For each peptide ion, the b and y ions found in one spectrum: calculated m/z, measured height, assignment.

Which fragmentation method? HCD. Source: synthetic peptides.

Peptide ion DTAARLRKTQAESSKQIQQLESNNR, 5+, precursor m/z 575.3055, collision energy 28
175.119 [18] y1
217.082 [11] b2
245.622 [3] y4++
289.162 [5] y2
366.685 [3] y6++
403.205 [15] y3
447.913 [5] b12+++
490.237 [77] y4
548.632 [5] b15+++
591.318 [17] b16+++
615.315 [4] y10++
619.279 [100] y5
628.341 [27] b6
629.013 [19] b17+++
671.365 [16] b12++
671.699 [43] b18+++
714.386 [35] b19+++
732.363 [28] y6
752.080 [10] b20+++
758.397 [9] b14++
766.395 [9] y13++
822.445 [14] b15++
860.422 [9] y7
886.474 [6] b16++

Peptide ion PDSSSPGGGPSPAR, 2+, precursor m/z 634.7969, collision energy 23
213.087 [19] b2
300.119 [17] b3
343.209 [6] y3
387.151 [13] b4
474.183 [49] b5
527.294 [8] y5
528.757 [12] y12++
584.315 [6] y6
698.358 [7] y8
795.411 [100] y9
882.443 [17] y10
926.385 [8] b11
969.475 [12] y11
1056.507 [22] y12
1171.534 [7] y13

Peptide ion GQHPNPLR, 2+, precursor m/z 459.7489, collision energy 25
175.119 [5] y1
186.087 [6] b2
288.203 [1] y2
298.679 [3] y5++
316.151 [1] b6++
323.146 [35] b3
367.209 [59] y6++
385.256 [5] y3
420.199 [1] b4
431.238 [1] y7++
499.299 [3] y4
534.242 [2] b5
596.352 [100] y5
631.295 [1] b6
733.410 [17] y6
744.379 [3] b7

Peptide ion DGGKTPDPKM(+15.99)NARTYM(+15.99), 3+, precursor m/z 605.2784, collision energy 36
166.053 [7] y1
173.056 [1] b2
230.077 [2] b3
329.117 [1] y2
358.172 [12] b4
430.164 [1] y3
459.220 [23] b5
459.694 [1] y7++
523.742 [9] y8++
556.273 [6] b6
572.268 [100] y9++
586.265 [2] y4
629.781 [1] y10++
657.302 [2] y5
671.299 [44] b7
678.308 [5] y11++
728.832 [4] y12++
768.352 [1] b8
771.345 [8] y6
792.879 [1] y13++
896.447 [1] b9
918.381 [9] y7
1046.476 [1] y8
1143.529 [1] y9

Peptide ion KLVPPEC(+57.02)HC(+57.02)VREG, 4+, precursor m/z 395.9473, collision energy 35
205.082 [1] y2
242.186 [13] b2
321.169 [1] b8+++
341.255 [100] b3
361.183 [18] y3
379.174 [35] y6++
381.827 [1] y9+++
414.178 [5] y10+++
438.307 [22] b4
459.189 [34] y7++
460.251 [21] y4
523.711 [17] y8++
572.237 [71] y9++
620.282 [63] y5
620.763 [12] y10++
757.341 [33] y6
917.372 [24] y7
1046.414 [12] y8
1143.467 [2] y9

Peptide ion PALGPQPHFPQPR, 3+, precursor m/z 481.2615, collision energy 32
169.097 [100] b2
175.119 [70] y1
272.172 [25] y2
399.716 [25] b8++
439.735 [44] y7++
497.283 [94] y4
552.291 [35] y9++
564.314 [25] b6
580.802 [59] y10++
637.344 [70] y11++
644.352 [46] y5
672.862 [57] y12++
781.410 [19] y6
878.463 [91] y7

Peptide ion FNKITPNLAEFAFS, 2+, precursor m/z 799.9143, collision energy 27
106.050 [1] y1
253.118 [100] y2
262.119 [11] b2
324.155 [9] y3
390.214 [19] b3
408.224 [1] b7++
464.766 [10] b8++
471.224 [12] y4
500.285 [19] b9++
503.298 [33] b4
564.806 [58] b10++
600.266 [3] y5
604.345 [81] b5
638.340 [40] b11++
671.304 [5] y6
673.859 [42] b12++
701.398 [2] b6
747.393 [15] b13++
784.388 [2] y7
815.441 [7] b7
928.525 [19] b8
995.483 [33] y9
999.562 [18] b9
1096.531 [6] y10
1128.605 [46] b10
1275.673 [18] b11
1337.710 [3] y12
1346.710 [46] b12

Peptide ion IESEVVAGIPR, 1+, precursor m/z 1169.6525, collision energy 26
272.172 [40] y2
385.256 [6] y3
442.277 [8] y4
657.345 [9] b6
711.451 [52] y7
728.383 [9] b7
785.404 [28] b8
898.488 [31] b9
927.526 [100] y9

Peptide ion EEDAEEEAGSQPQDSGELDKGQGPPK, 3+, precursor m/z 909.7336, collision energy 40
147.113 [9] y1
244.166 [57] y2
259.092 [81] b2
341.218 [100] y3
374.119 [34] b3
398.240 [79] y4
445.157 [32] b4
526.298 [15] y5
563.299 [5] y11++
574.199 [13] b5
583.320 [81] y6
606.815 [9] y12++
711.415 [77] y7
728.357 [14] y14++
776.884 [57] y15++
826.442 [41] y8
939.526 [32] y9
1068.568 [15] y10
1125.590 [24] y11
1212.622 [50] y12
1327.649 [40] y13
1552.760 [42] y15

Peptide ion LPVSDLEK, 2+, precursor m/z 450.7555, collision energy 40
147.113 [45] y1
211.144 [17] b2
276.155 [30] y2
310.213 [2] b3
389.239 [34] y3
394.213 [43] y7++
504.266 [14] y4
512.271 [14] b5
591.298 [100] y5
690.367 [62] y6
787.420 [25] y7

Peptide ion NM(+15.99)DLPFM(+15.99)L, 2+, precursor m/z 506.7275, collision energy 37
132.102 [30] y1
262.086 [48] b2
279.137 [31] y2
377.113 [100] b3
490.197 [72] b4
587.249 [27] b5
734.318 [26] b6

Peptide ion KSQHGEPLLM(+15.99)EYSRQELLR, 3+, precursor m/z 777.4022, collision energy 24
175.119 [34] y1
216.134 [10] b2
344.193 [25] b3
401.287 [18] y3
481.252 [50] b4
532.796 [14] y8++
538.273 [7] b5
597.317 [6] y9++
667.316 [26] b6
727.377 [17] y11++
832.445 [61] y13++
896.967 [13] y14++
925.477 [100] y15++
994.007 [58] y16++
1022.002 [9] b17++
1058.036 [12] y17++
1078.544 [10] b18++
1101.552 [22] y18++

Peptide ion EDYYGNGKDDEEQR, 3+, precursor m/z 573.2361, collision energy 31
175.119 [4] y1
245.077 [10] b2
303.178 [10] y2
408.140 [2] b3
432.220 [6] y3
460.209 [4] y7++
488.720 [15] y8++
545.742 [13] y9++
561.263 [8] y4
574.252 [100] y10++
655.784 [56] y11++
676.290 [8] y5
737.316 [20] y12++
791.317 [24] y6
794.829 [5] y13++
919.412 [2] y7
976.433 [6] y8
1147.497 [3] y10

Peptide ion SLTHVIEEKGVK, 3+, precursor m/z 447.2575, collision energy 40
147.113 [100] y1
201.123 [56] b2
246.181 [18] y2
280.674 [4] y5++
303.203 [80] y3
431.298 [46] y4
439.230 [55] b4
451.271 [22] y8++
519.801 [28] y9++
538.298 [36] b5
560.340 [32] y5
570.325 [19] y10++
651.382 [8] b6
689.383 [38] y6
780.425 [5] b7
802.467 [71] y7
901.535 [51] y8